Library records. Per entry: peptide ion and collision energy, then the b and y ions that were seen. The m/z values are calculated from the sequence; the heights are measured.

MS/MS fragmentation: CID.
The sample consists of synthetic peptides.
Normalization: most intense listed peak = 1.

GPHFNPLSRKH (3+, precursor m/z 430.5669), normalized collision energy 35
> 156.077 0.20 y1;
> 292.140 0.05 b3;
> 325.656 0.09 b6++;
> 369.224 0.05 y6++;
> 382.198 0.08 b7++;
> 439.209 0.01 b4;
> 440.273 0.01 y3;
> 499.780 0.39 y8++;
> 503.764 0.04 b9++;
> 527.305 0.28 y4;
> 553.252 0.07 b5;
> 568.310 1.00 y9++;
> 640.389 0.01 y5;
> 737.442 0.01 y6

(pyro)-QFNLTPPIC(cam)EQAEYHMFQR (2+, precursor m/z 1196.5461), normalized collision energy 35
> 373.151 0.05 b3;
> 450.246 0.03 y3;
> 486.235 0.03 b4;
> 581.286 0.06 y4;
> 587.282 0.09 b5;
> 718.345 0.11 y5;
> 749.814 0.02 y11++;
> 806.356 0.01 y12++;
> 854.882 0.08 y13++;
> 881.409 0.14 y6;
> 894.472 0.10 b8;
> 903.409 1.00 y14++;
> 953.932 0.11 y15++;
> 1010.451 0.09 y7;
> 1067.496 0.02 y17++;
> 1081.488 0.08 y8;
> 1209.547 0.06 y9;
> 1338.590 0.05 y10;
> 1498.620 0.13 y11;
> 1611.704 0.01 y12;
> 1708.757 0.06 y13;
> 1805.810 0.31 y14;
> 1811.806 0.02 b15;
> 1906.857 0.01 y15;
> 1942.846 0.01 b16

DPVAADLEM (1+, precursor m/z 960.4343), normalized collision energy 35
> 312.155 0.02 b3;
> 383.193 0.04 b4;
> 454.230 0.13 b5;
> 569.257 0.16 b6;
> 578.249 0.02 y5;
> 649.286 0.06 y6;
> 682.341 0.60 b7;
> 811.383 1.00 b8

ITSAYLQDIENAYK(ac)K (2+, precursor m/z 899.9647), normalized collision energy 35
> 317.218 0.26 y2;
> 373.208 0.06 b4;
> 454.248 0.05 y7++;
> 480.282 0.31 y3;
> 511.761 0.05 y8++;
> 536.271 0.22 b5;
> 551.319 0.22 y4;
> 632.333 0.05 y10++;
> 649.356 0.23 b6;
> 665.362 0.48 y5;
> 713.864 0.13 y11++;
> 749.383 0.04 y12++;
> 777.414 0.28 b7;
> 792.899 0.29 y13++;
> 794.404 0.70 y6;
> 826.912 0.12 b14++;
> 843.423 0.15 y14++;
> 892.441 0.09 b8;
> 907.488 0.22 y7;
> 1005.525 0.18 b9;
> 1022.515 0.85 y8;
> 1134.568 0.31 b10;
> 1150.574 1.00 y9;
> 1248.611 0.16 b11;
> 1263.658 0.77 y10;
> 1319.648 0.27 b12;
> 1426.721 0.32 y11;
> 1482.711 0.18 b13;
> 1497.758 0.08 y12;
> 1652.817 0.40 b14

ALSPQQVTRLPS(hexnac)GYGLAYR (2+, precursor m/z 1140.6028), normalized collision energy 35
> 338.182 0.02 y2;
> 409.219 0.06 y3;
> 491.277 0.01 b9++;
> 497.272 0.01 b5;
> 522.303 0.08 y4;
> 547.819 0.02 b10++;
> 579.325 0.22 y5;
> 596.346 0.03 b11++;
> 625.330 0.05 b6;
> 650.333 0.01 y10++;
> 724.399 0.12 b7;
> 728.383 0.06 y11++;
> 741.402 0.03 b12++;
> 742.388 0.10 y6;
> 769.912 0.06 b13++;
> 778.907 0.08 y12++;
> 799.410 0.24 y7;
> 825.446 0.04 b8;
> 828.441 0.08 y13++;
> 851.444 0.04 b14++;
> 892.471 0.19 y14++;
> 936.497 0.02 b16++;
> 956.500 0.05 y15++;
> 972.015 0.02 b17++;
> 981.548 0.75 b9;
> 1005.026 0.87 y16++;
> 1048.542 0.37 y17++;
> 1053.547 0.09 b18++;
> 1089.521 0.08 y8;
> 1094.632 0.61 b10;
> 1105.084 0.14 y18++;
> 1186.574 1.00 y9;
> 1191.684 0.04 b11;
> 1299.658 0.72 y10;
> 1455.759 0.04 y11;
> 1481.796 0.11 b12;
> 1538.817 0.10 b13;
> 1556.807 0.09 y12;
> 1655.875 0.05 y13;
> 1701.881 0.08 b14;
> 1758.902 0.06 b15;
> 1871.986 0.05 b16;
> 1943.023 0.05 b17

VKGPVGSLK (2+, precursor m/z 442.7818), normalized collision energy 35
> 228.171 0.16 b2;
> 285.192 0.01 b3;
> 393.248 0.25 y8++;
> 404.250 0.03 y4;
> 600.372 0.07 y6;
> 657.393 1.00 y7;
> 738.451 0.03 b8;
> 785.488 0.01 y8

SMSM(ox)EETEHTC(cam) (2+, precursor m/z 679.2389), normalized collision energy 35
> 219.080 0.06 b2;
> 280.096 0.08 y2;
> 306.112 0.04 b3;
> 417.155 0.17 y3;
> 453.147 0.05 b4;
> 526.687 0.05 y8++;
> 546.198 0.14 y4;
> 570.203 1.00 y9++;
> 582.190 0.11 b5;
> 590.218 0.06 b10++;
> 635.723 0.07 y10++;
> 647.245 0.77 y5;
> 711.232 0.10 b6;
> 776.288 0.19 y6;
> 812.280 0.05 b7;
> 905.331 0.31 y7;
> 941.323 0.05 b8;
> 1052.366 0.08 y8;
> 1078.382 0.11 b9;
> 1139.398 0.26 y9;
> 1179.429 0.08 b10

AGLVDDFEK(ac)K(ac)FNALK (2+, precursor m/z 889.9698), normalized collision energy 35
> 260.197 0.06 y2;
> 331.234 0.19 y3;
> 341.218 0.18 b4;
> 445.277 0.55 y4;
> 456.245 0.14 b5;
> 466.782 0.01 y7++;
> 571.272 0.09 b6;
> 592.345 1.00 y5;
> 594.301 0.05 b10++;
> 604.837 0.01 y9++;
> 662.351 0.03 y10++;
> 667.835 0.02 b11++;
> 718.341 0.25 b7;
> 724.856 0.06 b12++;
> 760.375 0.23 b13++;
> 762.451 0.84 y6;
> 769.398 0.42 y12++;
> 816.917 0.07 b14++;
> 825.940 0.17 y13++;
> 847.383 0.37 b8;
> 854.451 0.05 y14++;
> 932.556 0.68 y7;
> 1017.489 0.44 b9;
> 1061.599 0.55 y8;
> 1187.594 0.57 b10;
> 1208.667 0.32 y9;
> 1323.694 0.52 y10;
> 1334.663 0.57 b11;
> 1438.721 0.67 y11;
> 1448.706 0.19 b12;
> 1519.743 0.18 b13;
> 1537.790 0.03 y12;
> 1632.827 0.41 b14;
> 1650.874 0.01 y13

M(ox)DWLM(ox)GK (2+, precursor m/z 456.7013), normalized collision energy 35
> 147.113 0.20 y1;
> 204.134 0.36 y2;
> 263.070 0.36 b2;
> 325.670 0.08 y5++;
> 351.170 0.60 y3;
> 383.184 0.08 y6++;
> 449.149 0.64 b3;
> 464.254 1.00 y4;
> 562.233 0.16 b4;
> 650.333 0.92 y5;
> 709.268 0.28 b5;
> 765.360 1.00 y6;
> 766.290 0.56 b6

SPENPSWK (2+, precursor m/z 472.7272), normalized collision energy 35
> 147.113 0.02 y1;
> 185.092 0.13 b2;
> 259.142 0.04 y4++;
> 314.135 0.10 b3;
> 333.192 0.07 y2;
> 380.685 0.03 y6++;
> 420.224 0.05 y3;
> 428.178 0.19 b4;
> 429.211 1.00 y7++;
> 517.277 0.41 y4;
> 612.262 0.03 b6;
> 631.320 0.32 y5;
> 760.362 0.39 y6;
> 798.342 0.06 b7;
> 857.415 0.03 y7

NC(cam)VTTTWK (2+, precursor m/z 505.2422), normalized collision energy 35
> 275.081 0.48 b2;
> 333.192 0.05 y2;
> 374.149 0.21 b3;
> 434.240 0.10 y3;
> 448.221 0.16 y7++;
> 475.197 0.06 b4;
> 535.287 0.12 y4;
> 636.335 0.58 y5;
> 735.404 1.00 y6;
> 863.372 0.02 b7;
> 895.434 0.01 y7

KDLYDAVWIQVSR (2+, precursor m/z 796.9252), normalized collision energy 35
> 244.129 0.04 b2;
> 262.151 0.03 y2;
> 357.213 0.05 b3;
> 361.219 0.06 y3;
> 489.278 0.20 y4;
> 520.277 0.08 b4;
> 602.362 0.28 y5;
> 618.822 0.04 y10++;
> 635.304 0.28 b5;
> 706.341 0.12 b6;
> 732.878 0.03 y12++;
> 788.441 1.00 y6;
> 805.409 0.16 b7;
> 887.510 0.38 y7;
> 958.547 0.64 y8;
> 991.488 0.15 b8;
> 1073.574 0.50 y9;
> 1104.572 0.17 b9;
> 1232.631 0.06 b10;
> 1236.637 0.27 y10;
> 1331.699 0.05 b11;
> 1349.721 0.19 y11;
> 1418.731 0.03 b12;
> 1464.748 0.27 y12

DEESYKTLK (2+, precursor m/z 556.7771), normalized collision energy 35
> 245.077 0.45 b2;
> 260.197 0.09 y2;
> 361.245 0.29 y3;
> 370.221 0.06 y6++;
> 374.119 0.16 b3;
> 427.182 0.01 b7++;
> 434.742 0.58 y7++;
> 461.151 0.09 b4;
> 483.724 0.03 b8++;
> 489.340 0.20 y4;
> 499.264 0.87 y8++;
> 624.215 0.04 b5;
> 652.403 0.35 y5;
> 739.435 1.00 y6;
> 752.310 0.03 b6;
> 853.357 0.11 b7;
> 868.477 0.73 y7;
> 966.441 0.22 b8